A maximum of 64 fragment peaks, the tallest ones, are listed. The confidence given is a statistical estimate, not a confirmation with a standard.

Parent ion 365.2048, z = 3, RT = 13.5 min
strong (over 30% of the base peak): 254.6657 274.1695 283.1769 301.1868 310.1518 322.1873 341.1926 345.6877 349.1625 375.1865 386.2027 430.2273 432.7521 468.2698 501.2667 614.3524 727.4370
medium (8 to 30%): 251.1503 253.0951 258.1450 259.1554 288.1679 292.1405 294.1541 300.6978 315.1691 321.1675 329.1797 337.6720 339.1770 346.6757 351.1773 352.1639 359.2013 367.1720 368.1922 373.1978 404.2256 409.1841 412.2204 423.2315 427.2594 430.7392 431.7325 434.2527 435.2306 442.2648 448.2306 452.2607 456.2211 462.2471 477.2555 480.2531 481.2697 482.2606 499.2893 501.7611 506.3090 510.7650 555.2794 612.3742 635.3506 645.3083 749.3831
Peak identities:
301.1868 → y3 +KGP
430.2273 → y4 +E
501.2667 → y5 +A
614.3524 → y6 +L
727.4370 → y7 +I
432.7521 → y8++ +H
468.2698 → y9++ +A
367.1720 → b4
480.2531 → b5 +I
283.1769 → y3-H2O
412.2204 → y4-H2O
349.1625 → b4-H2O
462.2471 → b5-H2O
288.1679 → b6-H2O++
452.2607 → b9-H2O++
339.1770 → a4
359.2013 → prec-H2O+++
292.1405 → internal TAH-H2O
310.1518 → internal TAH
315.1691 → internal EKG
322.1873 → internal AHI
329.1797 → internal AEK
386.2027 → internal AEKG
423.2315 → internal TAHI
442.2648 → internal LAEK
Candidate: GTAHILAEKGP - confident, 99%
Modified residues: none
Elemental formula: C48H80N14O15
Monoisotopic mass: 1092.5928 Da
Bonds covered: 7 of 10
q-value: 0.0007
Protein match: Pyruvate carboxylase (pyc, Q1D5L2)
Protein positions: 516-526
Protein's organism: Myxococcus xanthus
Observed mass: 1092.593 Da

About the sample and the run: Species of origin: Myxococcus xanthus DK 1622. Conditions of this sample: strain: DK1622 background; material: cells. Digestion protease: trypsin. Mass spectrometer Orbitrap Exploris 480, fragmentation HCD.